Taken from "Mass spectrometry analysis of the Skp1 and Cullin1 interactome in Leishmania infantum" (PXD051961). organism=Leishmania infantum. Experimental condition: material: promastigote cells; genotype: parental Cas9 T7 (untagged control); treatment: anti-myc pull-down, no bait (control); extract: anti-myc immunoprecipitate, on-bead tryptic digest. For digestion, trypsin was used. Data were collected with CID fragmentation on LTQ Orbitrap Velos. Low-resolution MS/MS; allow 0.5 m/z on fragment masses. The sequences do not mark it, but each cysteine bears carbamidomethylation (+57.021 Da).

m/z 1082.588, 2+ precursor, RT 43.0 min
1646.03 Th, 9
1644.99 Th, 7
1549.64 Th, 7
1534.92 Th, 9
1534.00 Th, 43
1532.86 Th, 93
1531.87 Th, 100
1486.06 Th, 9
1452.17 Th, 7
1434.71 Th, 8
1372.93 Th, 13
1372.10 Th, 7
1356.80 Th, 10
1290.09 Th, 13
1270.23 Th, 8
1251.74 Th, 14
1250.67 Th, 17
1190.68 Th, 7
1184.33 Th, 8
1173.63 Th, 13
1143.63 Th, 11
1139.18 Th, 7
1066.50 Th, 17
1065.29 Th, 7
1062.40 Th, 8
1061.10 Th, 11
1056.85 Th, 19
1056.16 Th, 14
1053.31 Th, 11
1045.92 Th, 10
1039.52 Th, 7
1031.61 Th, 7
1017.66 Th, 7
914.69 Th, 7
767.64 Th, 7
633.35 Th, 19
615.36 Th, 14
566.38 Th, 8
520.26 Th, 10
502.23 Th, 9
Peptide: TAAYLIPAINFM(+15.99)LVNNLNR
How sure: strong, 90%
Molecular formula: C98H158N26O27S
Matched intensity: 49%
Bonds covered: 4 of 18
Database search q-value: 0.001
Source protein: Probable eukaryotic initiation factor 4A (LINF_320009100, A0A6L0XLA9)
Residues: 184-202
Organism: Leishmania infantum
Order taken from the database: T1-L5, A8-I9, N10-R19
Assignments: 1531.87 (y(13)), 1532.86 (y(13) 13C), 633.35 (b(6)), 1250.67 (y(10)), 615.36 (b(6)-H2O), 1251.74 (y(10) 13C), 520.26 (b(5)), 502.23 (b(5)-H2O), 1434.71 (y(12)), 914.69 (b(9)), 1644.99 (y(14))